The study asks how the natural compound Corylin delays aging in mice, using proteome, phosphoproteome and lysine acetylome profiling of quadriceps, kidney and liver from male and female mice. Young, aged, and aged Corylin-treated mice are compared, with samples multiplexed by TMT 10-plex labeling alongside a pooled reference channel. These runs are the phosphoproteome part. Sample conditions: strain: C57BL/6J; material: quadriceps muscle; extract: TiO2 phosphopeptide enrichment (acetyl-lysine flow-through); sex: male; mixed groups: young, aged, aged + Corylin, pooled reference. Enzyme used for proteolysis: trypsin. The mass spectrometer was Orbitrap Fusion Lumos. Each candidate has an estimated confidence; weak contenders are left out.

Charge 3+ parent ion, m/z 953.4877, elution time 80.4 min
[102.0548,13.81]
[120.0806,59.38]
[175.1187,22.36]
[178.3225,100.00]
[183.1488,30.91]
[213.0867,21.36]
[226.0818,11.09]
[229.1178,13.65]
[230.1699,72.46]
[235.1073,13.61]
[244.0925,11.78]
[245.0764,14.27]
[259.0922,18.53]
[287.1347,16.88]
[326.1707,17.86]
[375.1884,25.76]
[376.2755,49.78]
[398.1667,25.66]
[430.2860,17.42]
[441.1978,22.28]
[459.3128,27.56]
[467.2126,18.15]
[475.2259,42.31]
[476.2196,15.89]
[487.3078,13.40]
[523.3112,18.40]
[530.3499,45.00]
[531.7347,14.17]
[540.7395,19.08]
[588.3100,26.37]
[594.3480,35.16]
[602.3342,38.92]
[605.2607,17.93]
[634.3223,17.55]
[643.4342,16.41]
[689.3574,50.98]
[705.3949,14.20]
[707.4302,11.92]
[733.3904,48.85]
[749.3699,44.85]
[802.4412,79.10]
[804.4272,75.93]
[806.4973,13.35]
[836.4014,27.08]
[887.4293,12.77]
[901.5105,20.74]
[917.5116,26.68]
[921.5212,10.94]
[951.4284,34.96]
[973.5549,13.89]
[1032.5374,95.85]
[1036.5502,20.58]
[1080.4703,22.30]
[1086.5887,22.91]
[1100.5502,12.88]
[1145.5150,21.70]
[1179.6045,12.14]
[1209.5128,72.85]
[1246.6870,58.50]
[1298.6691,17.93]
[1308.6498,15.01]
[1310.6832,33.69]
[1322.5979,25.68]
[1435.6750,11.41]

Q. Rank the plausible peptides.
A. (+229.16)-SLGDM(+15.99)SDEELLLPIDDYLAM(+15.99)K(+229.16) (high)

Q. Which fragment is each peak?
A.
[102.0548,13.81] immonium E
[120.0806,59.38] none
[175.1187,22.36] none
[178.3225,100.00] none
[183.1488,30.91] none
[213.0867,21.36] none
[226.0818,11.09] none
[229.1178,13.65] none
[230.1699,72.46] intact tag
[235.1073,13.61] none
[244.0925,11.78] none
[245.0764,14.27] none
[259.0922,18.53] none
[287.1347,16.88] none
[326.1707,17.86] internal PID
[375.1884,25.76] none
[376.2755,49.78] y1
[398.1667,25.66] none
[430.2860,17.42] b2
[441.1978,22.28] internal PIDD
[459.3128,27.56] a3
[467.2126,18.15] none
[475.2259,42.31] none
[476.2196,15.89] none
[487.3078,13.40] b3
[523.3112,18.40] y2
[530.3499,45.00] y3-CH4SO
[531.7347,14.17] none
[540.7395,19.08] none
[588.3100,26.37] none
[594.3480,35.16] y3
[602.3342,38.92] b4
[605.2607,17.93] none
[634.3223,17.55] none
[643.4342,16.41] y4-CH4SO
[689.3574,50.98] none
[705.3949,14.20] none
[707.4302,11.92] y4
[733.3904,48.85] none
[749.3699,44.85] b5
[802.4412,79.10] none
[804.4272,75.93] none
[806.4973,13.35] y5-CH4SO
[836.4014,27.08] b6
[887.4293,12.77] b7-CH4SO
[901.5105,20.74] none
[917.5116,26.68] none
[921.5212,10.94] y6-CH4SO
[951.4284,34.96] b7
[973.5549,13.89] none
[1032.5374,95.85] none
[1036.5502,20.58] y7-CH4SO
[1080.4703,22.30] b8
[1086.5887,22.91] none
[1100.5502,12.88] y7
[1145.5150,21.70] b9-CH4SO
[1179.6045,12.14] none
[1209.5128,72.85] b9
[1246.6870,58.50] y9-CH4SO
[1298.6691,17.93] none
[1308.6498,15.01] none
[1310.6832,33.69] y9
[1322.5979,25.68] b10
[1435.6750,11.41] b11

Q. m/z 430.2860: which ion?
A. The ion at m/z 430.2860 is b2, corresponding to the first 2 residues (SL), charge 1+.

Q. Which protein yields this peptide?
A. Titin (Ttn, A2ASS6), residues 33875 to 33895.

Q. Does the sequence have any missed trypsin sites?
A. It has none.